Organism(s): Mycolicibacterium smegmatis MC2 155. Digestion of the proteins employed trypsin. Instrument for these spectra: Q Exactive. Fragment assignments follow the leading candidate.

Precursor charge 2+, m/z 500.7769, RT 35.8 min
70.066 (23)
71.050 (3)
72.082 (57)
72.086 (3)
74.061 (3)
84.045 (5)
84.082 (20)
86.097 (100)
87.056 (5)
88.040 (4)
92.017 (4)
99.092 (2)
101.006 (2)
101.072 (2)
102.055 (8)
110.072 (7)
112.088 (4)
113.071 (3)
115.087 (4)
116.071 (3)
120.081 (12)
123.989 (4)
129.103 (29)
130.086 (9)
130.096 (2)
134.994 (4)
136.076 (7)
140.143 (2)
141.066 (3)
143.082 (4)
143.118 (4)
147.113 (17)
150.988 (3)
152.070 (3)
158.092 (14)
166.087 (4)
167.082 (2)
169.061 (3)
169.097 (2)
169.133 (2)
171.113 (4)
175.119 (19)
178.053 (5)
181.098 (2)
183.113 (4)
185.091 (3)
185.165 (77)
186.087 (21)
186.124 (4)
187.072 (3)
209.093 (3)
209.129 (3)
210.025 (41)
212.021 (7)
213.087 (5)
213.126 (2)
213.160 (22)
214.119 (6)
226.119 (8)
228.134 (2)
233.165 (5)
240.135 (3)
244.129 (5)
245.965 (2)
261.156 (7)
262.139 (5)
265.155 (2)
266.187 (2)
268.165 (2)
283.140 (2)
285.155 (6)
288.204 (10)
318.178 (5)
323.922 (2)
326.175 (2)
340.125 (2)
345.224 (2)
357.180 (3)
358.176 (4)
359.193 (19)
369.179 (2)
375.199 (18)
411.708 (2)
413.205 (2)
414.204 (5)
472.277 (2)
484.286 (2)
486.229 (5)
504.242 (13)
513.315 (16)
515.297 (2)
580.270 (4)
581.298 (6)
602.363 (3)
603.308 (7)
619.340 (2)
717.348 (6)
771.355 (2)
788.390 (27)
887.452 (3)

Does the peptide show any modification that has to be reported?
No, none.

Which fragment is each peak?
| m/z | ion |
|---|---|
| 147.113 | y1 +K |
| 261.156 | y2 +N |
| 318.178 | y3 +G |
| 375.199 | y4 +G |
| 504.242 | y5 +E |
| 603.308 | y6 +V |
| 717.348 | y7 +N |
| 788.390 | y8 +A |
| 887.452 | y9 +V |
| 213.160 | b2 +LV |
| 129.103 | y1-H2O |
| 130.086 | y1-NH3 |
| 244.129 | y2-NH3 |
| 358.176 | y4-NH3 |
| 486.229 | y5-H2O |
| 266.187 | b3-H2O |
| 185.165 | a2 |
| 143.118 | int. VA-CO |
| 158.092 | int. AN-CO |
| 169.061 | int. EG-H2O |
| 171.113 | int. VA |
| 186.087 | int. AN |
| 186.124 | int. NV-CO |
| 187.072 | int. EG |
| 214.119 | int. NV |
| 285.155 | int. VAN |
| 72.082 | immonium V |
| 84.045 | immonium E-H2O |
| 84.082 | immonium K-NH3 |
| 86.097 | immonium L/I |
| 87.056 | immonium N |
| 102.055 | immonium E |

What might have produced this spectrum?
LVANVEGGNK (0.99)

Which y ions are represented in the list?
y1, y2, y3, y4, y5, y6, y7, y8 and y9.

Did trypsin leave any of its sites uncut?
No missed sites.

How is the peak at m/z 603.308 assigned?
mz=603.308; ion=y6; description=the last 6 residues (VEGGNK), charge 1+

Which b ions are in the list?
b2.